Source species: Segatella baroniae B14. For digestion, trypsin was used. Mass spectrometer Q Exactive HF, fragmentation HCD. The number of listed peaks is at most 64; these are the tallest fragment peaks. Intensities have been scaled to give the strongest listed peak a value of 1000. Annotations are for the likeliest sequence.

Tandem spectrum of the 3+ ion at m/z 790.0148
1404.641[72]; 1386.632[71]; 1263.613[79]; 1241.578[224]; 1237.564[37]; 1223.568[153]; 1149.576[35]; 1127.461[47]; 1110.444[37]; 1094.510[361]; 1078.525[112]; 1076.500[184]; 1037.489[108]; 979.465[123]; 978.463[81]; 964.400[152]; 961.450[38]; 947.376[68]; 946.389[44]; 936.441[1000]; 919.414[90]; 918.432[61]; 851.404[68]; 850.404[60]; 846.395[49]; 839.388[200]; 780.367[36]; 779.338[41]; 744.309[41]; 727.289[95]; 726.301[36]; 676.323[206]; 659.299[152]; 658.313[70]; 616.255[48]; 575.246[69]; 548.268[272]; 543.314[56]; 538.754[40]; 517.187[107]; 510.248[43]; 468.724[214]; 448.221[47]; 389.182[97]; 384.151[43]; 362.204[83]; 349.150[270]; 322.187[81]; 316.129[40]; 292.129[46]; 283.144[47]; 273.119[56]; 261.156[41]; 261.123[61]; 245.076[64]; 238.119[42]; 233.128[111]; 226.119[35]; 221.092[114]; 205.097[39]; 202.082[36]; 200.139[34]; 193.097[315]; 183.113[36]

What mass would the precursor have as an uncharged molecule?
Mass (neutral) 2367.023 Da, computed as (m/z − 1.00728) × 3.

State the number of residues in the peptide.
The peptide is 21 residues long.

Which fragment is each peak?
261.156 y2 +NK | 362.204 y3 +T | 548.268 y5 +GE | 676.323 y6 +Q | 839.388 y7 +Y | 936.441 y8 +P | 468.724 y8^2+ | 1037.489 y9 +T | 1094.510 y10 +G | 1241.578 y11 +F | 1404.641 y12 +Y | 221.092 b2 +GY | 349.150 b3 +Q | 448.221 b4 +V | 964.400 b9 | 1127.461 b10 +Y | 658.313 y6-H2O | 659.299 y6-NH3 | 918.432 y8-H2O | 919.414 y8-NH3 | 510.248 y9-H2O^2+ | 1076.500 y10-H2O | 538.754 y10-H2O^2+ | 1223.568 y11-H2O | 1386.632 y12-H2O | 946.389 b9-H2O | 947.376 b9-NH3 | 1110.444 b10-NH3 | 193.097 a2 | 202.082 internal-SN | 205.097 internal-FG | 233.128 internal-PY-CO | 245.076 internal-DE | 261.123 internal-PY | 273.119 internal-SNA | 292.129 internal-YQ | 389.182 internal-PYQ | 575.246 internal-PYQGE

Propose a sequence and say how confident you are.
GYQVDESNAYFGTPYQGETNK (confident)

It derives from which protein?
Putative membrane protein (PBR_0437, D8DUF7), residues 828 to 848.